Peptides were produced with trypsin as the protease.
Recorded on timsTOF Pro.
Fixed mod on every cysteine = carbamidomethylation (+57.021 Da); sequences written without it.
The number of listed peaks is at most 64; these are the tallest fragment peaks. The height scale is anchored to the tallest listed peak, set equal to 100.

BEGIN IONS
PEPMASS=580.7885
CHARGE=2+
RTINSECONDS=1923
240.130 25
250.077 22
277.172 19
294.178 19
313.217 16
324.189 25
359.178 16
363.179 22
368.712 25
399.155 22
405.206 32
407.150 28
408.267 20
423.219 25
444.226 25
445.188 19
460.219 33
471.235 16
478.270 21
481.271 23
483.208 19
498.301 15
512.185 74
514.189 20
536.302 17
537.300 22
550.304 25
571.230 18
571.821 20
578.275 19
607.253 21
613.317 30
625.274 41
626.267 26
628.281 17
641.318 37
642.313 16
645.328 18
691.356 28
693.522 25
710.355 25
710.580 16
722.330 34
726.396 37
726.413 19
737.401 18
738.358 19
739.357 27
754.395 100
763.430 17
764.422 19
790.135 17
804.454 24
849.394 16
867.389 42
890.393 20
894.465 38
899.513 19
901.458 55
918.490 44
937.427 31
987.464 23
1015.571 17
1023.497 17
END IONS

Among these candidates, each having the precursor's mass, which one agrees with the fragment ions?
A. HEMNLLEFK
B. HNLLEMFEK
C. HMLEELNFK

A
Matches among the b and y ions: 9 for A, 3 for B and 2 for C.

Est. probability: 99%
Marked peaks: 294.178 (y2), 405.206 (y3-H2O), 423.219 (y3), 512.185 (b4), 536.302 (y4), 607.253 (b5-H2O), 625.274 (b5), 710.355 (a6), 738.358 (b6), 763.430 (y6), 867.389 (b7), 894.465 (y7), 1023.497 (y8)